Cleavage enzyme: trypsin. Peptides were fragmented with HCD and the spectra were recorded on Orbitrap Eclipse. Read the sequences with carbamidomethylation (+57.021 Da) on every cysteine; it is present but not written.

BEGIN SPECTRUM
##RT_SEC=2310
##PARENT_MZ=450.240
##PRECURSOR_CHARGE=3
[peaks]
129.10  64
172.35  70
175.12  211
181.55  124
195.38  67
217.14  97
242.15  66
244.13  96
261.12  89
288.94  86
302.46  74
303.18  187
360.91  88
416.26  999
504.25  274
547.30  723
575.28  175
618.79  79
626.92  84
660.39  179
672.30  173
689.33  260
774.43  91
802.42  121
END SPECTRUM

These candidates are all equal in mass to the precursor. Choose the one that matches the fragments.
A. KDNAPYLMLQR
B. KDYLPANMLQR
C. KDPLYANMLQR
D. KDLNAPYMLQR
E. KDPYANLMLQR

The answer is E, KDPYANLMLQR. How many b and y ions match? 8 for A, 6 for B, 6 for C, 6 for D and 11 for E.

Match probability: 99%
Peak assignments:
mz,ion
175.12,y1
244.13,b2
261.12,internal-PY
303.18,y2
416.26,y3
504.25,b4
547.30,y4
575.28,b5
660.39,y5
672.30,b6-NH3
689.33,b6
774.43,y6
802.42,b7